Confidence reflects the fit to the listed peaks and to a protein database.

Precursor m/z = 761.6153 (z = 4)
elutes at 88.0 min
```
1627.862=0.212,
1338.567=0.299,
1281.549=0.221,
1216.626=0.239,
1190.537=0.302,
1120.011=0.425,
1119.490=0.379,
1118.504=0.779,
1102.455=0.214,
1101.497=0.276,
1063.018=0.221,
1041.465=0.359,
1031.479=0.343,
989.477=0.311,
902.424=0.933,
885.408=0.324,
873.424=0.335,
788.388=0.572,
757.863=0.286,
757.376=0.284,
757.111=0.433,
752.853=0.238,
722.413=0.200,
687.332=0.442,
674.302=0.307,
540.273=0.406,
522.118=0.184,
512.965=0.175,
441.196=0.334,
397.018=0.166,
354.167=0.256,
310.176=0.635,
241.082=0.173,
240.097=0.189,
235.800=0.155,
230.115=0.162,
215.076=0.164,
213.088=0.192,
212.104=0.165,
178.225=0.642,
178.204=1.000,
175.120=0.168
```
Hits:
  QELSSFIDKGQKLC(cam)AGYSENTFTEYK - probable
Modified residues: carbamidomethylation on C14
Elemental formula: C134H203N33O46S
Calculated monoisotopic mass: 3042.4281 Da
Error: +1.3 ppm
Cleavages seen: 10 of 25
Protein match: Vitamin D-binding protein (GC, F6WR51)
Location: 410-435
Species: Macaca mulatta
Residues the ladder does not order: Q1-I7, D8-A15, T23-E24, Y25-K26
Assigned peaks:
  230.115 a2+
  240.097 b2-H2O+
  241.082 b2-NH3+
  310.176 y2+
  354.167 b3-NH3+
  441.196 b4-NH3+
  540.273 y4+
  674.302 b6-H2O+
  687.332 y5+
  757.111 precursor-H2O++++
  788.388 y6+
  873.424 b16-NH3++
  885.408 y7-NH3+
  902.424 y7+
  1031.479 y8+
  1063.018 b19-NH3++
  1118.504 y9+
  1120.011 y19++
  1281.549 y10+
  1338.567 y11+

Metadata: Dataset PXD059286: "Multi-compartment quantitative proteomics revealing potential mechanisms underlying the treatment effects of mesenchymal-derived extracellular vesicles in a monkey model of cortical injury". The sample derives from Macaca mulatta. Sample details: material: depleted plasma; health: cortical injury of primary motor cortex; time: 14 days after injury (before second infusion). Digestion was done with trypsin. MS instrument: Orbitrap Fusion Lumos | fragmentation: HCD.